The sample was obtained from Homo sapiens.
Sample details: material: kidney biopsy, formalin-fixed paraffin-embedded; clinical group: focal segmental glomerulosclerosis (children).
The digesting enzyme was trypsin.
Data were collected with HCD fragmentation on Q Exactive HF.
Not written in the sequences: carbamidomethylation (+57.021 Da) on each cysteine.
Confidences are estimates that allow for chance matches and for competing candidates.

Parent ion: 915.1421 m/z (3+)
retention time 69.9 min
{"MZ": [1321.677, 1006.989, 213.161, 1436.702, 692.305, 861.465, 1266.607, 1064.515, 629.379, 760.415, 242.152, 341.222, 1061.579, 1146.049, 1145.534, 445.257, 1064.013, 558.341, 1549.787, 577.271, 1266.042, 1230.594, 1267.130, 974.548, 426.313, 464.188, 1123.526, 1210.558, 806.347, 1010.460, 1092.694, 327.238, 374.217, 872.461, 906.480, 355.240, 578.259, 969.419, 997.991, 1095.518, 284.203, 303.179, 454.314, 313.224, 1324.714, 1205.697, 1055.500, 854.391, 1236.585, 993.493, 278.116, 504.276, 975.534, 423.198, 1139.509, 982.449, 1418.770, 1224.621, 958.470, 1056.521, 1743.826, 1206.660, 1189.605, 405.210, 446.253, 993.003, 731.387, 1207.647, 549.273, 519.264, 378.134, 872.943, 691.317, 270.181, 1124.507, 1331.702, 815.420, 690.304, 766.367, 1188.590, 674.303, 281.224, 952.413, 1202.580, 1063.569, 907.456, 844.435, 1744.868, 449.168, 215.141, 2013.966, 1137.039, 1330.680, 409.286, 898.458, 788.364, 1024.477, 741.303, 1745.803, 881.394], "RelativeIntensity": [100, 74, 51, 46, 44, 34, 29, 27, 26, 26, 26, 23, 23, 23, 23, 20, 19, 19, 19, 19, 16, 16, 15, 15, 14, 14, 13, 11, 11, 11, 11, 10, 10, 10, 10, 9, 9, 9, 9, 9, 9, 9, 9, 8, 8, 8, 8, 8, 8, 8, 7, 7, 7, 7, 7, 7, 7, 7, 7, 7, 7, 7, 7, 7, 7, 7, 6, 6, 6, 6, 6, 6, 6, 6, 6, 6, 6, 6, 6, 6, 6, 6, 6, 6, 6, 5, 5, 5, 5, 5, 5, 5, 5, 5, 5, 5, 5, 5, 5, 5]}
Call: VLAGLYNPGDGHIDPYSLTMALAAGAR
Estimated probability: 99%
Next best: nothing close
Mods: none
Elemental formula: C122H191N33O37S
Calculated mass: 2742.3799 Da
Mass error: +8.9 ppm
Share of listed intensity explained: 56%
Bond coverage: 21 of 26
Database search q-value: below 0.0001
Source protein: Dimethylglycine dehydrogenase, mitochondrial (DMGDH, Q9UI17)
Position in protein: 181-207
Taxon: Homo sapiens
Neutral mass: 2742.404 Da
Fragment ions:
213.161  b2
215.141  int LT
242.152  int LAG
278.116  int YN
303.179  y3
313.224  a4
341.222  b4
374.217  y4
423.198  int DGHI
445.257  y5
464.188  int PGDGH
558.341  y6
577.271  int PGDGHI
629.379  y7
760.415  y8
844.435  y9-NH3
861.465  y9
872.461  y17++
958.470  y19++
974.548  y10
997.991  y20-H2O++
1006.989  y20++
1055.500  y21-NH3++
1061.579  y11
1064.013  y21++
1064.515  y21++ M+1
1137.039  y22-NH3++
1145.534  y22++
1224.621  y12
1230.594  y24++
1321.677  y13
1436.702  y14
1549.787  y15